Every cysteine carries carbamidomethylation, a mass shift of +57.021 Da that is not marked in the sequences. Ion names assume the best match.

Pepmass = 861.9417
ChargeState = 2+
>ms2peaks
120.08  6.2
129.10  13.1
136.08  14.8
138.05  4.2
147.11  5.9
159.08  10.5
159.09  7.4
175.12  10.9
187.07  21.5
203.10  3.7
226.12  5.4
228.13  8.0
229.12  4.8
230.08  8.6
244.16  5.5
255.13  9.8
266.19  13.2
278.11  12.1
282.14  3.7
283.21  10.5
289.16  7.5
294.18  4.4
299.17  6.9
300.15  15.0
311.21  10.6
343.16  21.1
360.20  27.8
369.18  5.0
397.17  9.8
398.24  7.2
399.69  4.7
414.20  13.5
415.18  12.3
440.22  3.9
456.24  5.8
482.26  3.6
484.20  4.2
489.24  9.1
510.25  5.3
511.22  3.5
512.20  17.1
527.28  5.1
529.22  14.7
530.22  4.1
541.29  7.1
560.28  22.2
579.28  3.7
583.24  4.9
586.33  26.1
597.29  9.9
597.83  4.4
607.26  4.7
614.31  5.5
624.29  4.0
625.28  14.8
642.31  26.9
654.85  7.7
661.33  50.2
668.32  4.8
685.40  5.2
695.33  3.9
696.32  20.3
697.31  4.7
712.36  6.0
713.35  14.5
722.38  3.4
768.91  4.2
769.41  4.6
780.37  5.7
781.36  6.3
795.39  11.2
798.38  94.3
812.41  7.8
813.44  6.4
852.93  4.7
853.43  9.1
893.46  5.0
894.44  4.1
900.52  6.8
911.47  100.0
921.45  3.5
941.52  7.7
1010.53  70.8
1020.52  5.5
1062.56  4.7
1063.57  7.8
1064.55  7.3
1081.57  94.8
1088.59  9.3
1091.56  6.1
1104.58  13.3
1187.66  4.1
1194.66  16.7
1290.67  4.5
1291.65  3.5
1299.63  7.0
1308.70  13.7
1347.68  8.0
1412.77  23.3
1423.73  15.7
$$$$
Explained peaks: y1 +R at 175.12 | y3 +GG at 289.16 | y4 +A at 360.20 | y5 +E at 489.24 | y6 +A at 560.28 | y7 +T at 661.33 | y8 +H at 798.38 | y8++ at 399.69 | y9 +L at 911.47 | y9++ at 456.24 | y10 +V at 1010.53 | y11 +A at 1081.57 | y11++ at 541.29 | y12 +L at 1194.66 | y12++ at 597.83 | y13 +N at 1308.70 | y13++ at 654.85 | y14 +D at 1423.73 | y14++ at 712.36 | y15++ +L at 768.91 | b2 +DA at 187.07 | b3 +L at 300.15 | b4 +D at 415.18 | b5 +N at 529.22 | b6 +L at 642.31 | b7 +A at 713.35 | b8 +V at 812.41 | b10 +LH at 1062.56 | y8-H2O at 780.37 | y8-NH3 at 781.36 | y9-H2O at 893.46 | y9-NH3 at 894.44 | y11-H2O at 1063.57 | y11-NH3 at 1064.55 | b3-H2O at 282.14 | b4-H2O at 397.17 | b5-H2O at 511.22 | b5-NH3 at 512.20 | b6-H2O at 624.29 | b6-NH3 at 625.28 | b7-H2O at 695.33 | b7-NH3 at 696.32 | b8-NH3 at 795.39 | a2 at 159.08 | a6 at 614.31 | precursor-H2O++ at 852.93 | precursor-NH3++ at 853.43 | internal NL at 228.13 | internal LD at 229.12 | internal DN at 230.08 | internal NLA at 299.17 | internal LDN at 343.16 | internal NLAV at 398.24 | internal ALDN at 414.20 | y15++ isotope at 769.41
Likeliest peptide: DALDNLAVLHTAEAGGR [very high]
Modifications: none
Bonds covered: 14 of 16
Precursor neutral mass: 1721.869 Da
Stretches of unproven order: D1-A2

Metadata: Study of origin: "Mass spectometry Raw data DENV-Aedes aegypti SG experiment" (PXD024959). Organisms in this study: Aedes aegypti and Dengue virus. Digestion was done with trypsin.